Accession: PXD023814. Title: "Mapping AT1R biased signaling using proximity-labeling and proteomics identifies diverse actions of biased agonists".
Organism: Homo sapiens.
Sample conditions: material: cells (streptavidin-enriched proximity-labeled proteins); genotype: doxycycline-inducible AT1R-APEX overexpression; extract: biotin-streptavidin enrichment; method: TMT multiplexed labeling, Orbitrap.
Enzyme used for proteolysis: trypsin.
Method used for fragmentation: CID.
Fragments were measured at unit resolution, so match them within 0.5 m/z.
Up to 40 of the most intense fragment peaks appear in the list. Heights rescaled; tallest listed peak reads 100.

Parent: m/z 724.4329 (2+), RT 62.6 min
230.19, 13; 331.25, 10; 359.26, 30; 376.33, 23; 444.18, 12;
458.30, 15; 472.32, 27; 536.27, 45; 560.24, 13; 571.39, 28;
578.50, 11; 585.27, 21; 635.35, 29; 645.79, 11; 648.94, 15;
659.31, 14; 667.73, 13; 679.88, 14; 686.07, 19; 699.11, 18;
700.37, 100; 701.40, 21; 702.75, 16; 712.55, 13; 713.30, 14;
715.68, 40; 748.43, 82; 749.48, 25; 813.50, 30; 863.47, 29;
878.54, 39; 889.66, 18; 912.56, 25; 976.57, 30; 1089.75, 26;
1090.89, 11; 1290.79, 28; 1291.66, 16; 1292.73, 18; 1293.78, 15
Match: [TMT6plex]-EILDLVC[Carbamidomethyl]K[TMT6plex]
Confidence in the match: 0.99
Not ruled out: none close
Mods: a TMT 6/10/11-plex tag on the N-terminus, carbamidomethylation on C7 and a TMT 6/10/11-plex tag on K8; Elemental formula: C59[13C]8H116N12[15N]2O18S; Theoretical neutral mass: 1446.8522 Da; Explained intensity: 63%; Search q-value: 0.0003; Source protein: Terminal uridylyltransferase 4 (TUT4, Q5TAX3); Measured neutral mass: 1446.851 Da; Residues whose order the peaks leave open: none
Fragment ions: [(376.33, "y1"), (536.27, "y2"), (635.35, "y3"), (748.43, "y4"), (863.47, "y5"), (976.57, "y6"), (1089.75, "y7"), (359.26, "b1"), (472.32, "b2"), (585.27, "b3"), (700.37, "b4"), (813.50, "b5"), (912.56, "b6"), (331.25, "a1"), (444.18, "a2"), (715.68, "parent-18^2"), (701.40, "b4+i"), (749.48, "y4+i"), (1090.89, "y7+i")]